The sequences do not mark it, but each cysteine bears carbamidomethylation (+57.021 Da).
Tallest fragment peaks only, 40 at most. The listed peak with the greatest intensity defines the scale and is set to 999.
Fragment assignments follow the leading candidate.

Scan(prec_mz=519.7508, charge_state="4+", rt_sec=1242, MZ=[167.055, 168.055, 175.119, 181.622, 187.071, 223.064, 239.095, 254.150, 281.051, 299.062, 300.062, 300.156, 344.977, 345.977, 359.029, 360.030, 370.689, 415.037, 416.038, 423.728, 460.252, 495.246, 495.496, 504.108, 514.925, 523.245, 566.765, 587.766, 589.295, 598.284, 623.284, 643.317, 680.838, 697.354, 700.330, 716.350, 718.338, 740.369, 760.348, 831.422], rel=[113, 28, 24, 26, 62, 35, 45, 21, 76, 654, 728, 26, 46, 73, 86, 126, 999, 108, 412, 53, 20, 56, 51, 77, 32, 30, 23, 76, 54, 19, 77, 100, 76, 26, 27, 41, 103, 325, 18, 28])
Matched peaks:
y4	460.252
y5 +E	589.295
y6 +E	718.338
y7 +L	831.422
b9++	523.245
b10++ +E	587.766
b11++ +A	623.284
y6-H2O	700.330
Interpretation: KKEENSAEEEALEEQNAK [good, 90%]
Monoisotopic mass: 2074.9655 Da
Precursor error: +4.1 ppm
Matched intensity: 8%
Neutral mass: 2074.974 Da

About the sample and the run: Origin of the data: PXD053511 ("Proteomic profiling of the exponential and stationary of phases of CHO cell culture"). Sample: Cricetulus griseus. Recorded for this sample: strain: CHO-K1GS (non-antibody producing); material: cell pellet; medium: CD FortiCHO with 4 mM L-glutamine; treatment: cycloheximide before harvest; dose: 100 µg/ml for 5 min; time: 96 h (exponential phase). The protease here was trypsin. How were the spectra acquired? On Orbitrap Eclipse, using HCD.